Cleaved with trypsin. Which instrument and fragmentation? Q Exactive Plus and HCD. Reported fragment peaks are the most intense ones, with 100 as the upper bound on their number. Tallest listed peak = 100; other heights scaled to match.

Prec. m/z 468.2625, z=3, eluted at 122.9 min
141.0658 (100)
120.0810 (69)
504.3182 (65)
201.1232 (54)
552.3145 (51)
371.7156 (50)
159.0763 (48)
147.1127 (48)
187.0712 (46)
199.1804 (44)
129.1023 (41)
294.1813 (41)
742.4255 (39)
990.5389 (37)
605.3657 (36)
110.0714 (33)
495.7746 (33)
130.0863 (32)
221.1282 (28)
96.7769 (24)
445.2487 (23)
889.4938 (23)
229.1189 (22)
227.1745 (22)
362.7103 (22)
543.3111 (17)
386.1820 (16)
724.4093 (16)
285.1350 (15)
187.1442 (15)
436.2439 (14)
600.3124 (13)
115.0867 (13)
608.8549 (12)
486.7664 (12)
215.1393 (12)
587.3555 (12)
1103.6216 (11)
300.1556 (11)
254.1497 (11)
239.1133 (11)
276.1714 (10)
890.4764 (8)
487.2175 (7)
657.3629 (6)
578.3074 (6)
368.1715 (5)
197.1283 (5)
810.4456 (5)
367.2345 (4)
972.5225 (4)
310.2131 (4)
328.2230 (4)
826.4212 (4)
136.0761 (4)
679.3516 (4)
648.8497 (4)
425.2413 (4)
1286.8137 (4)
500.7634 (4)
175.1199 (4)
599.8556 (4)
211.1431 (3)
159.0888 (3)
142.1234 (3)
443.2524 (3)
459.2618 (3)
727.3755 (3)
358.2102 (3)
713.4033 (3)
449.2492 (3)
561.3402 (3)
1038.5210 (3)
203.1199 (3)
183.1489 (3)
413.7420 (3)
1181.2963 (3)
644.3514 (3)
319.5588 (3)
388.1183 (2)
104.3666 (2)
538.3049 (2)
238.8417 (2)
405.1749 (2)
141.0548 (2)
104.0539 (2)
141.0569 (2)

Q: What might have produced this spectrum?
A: ADILTFHTPLFK (99%)

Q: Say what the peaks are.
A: 110.0714 = immonium H | 120.0810 = immonium F | 129.1023 = y1-H2O | 130.0863 = y1-NH3 | 147.1127 = y1 | 159.0763 = a2 | 183.1489 = int(PL-CO) | 187.0712 = b2 | 187.1442 = int(LT-CO) | 197.1283 = int(LT-H2O) | 199.1804 = int(IL-CO) | 201.1232 = int(DI-CO) | 211.1431 = int(PL) | 215.1393 = int(LT) | 227.1745 = int(IL) | 229.1189 = int(DI) | 239.1133 = int(HT) | 276.1714 = y2-H2O | 285.1350 = int(FH) | 294.1813 = y2 | 300.1556 = b3 | 310.2131 = int(ILT-H2O) | 328.2230 = int(ILT) | 358.2102 = int(PLF) | 362.7103 = y6-H2O 2+ | 368.1715 = int(TFH-H2O) | 371.7156 = y6 2+ | 386.1820 = int(TFH) | 436.2439 = y7-H2O 2+ | 443.2524 = int(DILT) | 445.2487 = y7 2+ | 449.2492 = int(HTPL) | 459.2618 = int(TPLF) | 486.7664 = y8-H2O 2+ | 495.7746 = y8 2+ | 504.3182 = y4 | 543.3111 = y9-H2O 2+ | 552.3145 = y9 2+ | 587.3555 = y5-H2O | 599.8556 = y10-H2O 2+ | 605.3657 = y5 | 608.8549 = y10 2+ | 657.3629 = y11-H2O 2+ | 724.4093 = y6-H2O | 742.4255 = y6 | 889.4938 = y7 | 972.5225 = y8-H2O | 990.5389 = y8 | 1103.6216 = y9

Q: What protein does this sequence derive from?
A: Erythronate-4-phosphate dehydrogenase (pdxB, Q8XCR0, Escherichia coli), residues 168 to 179.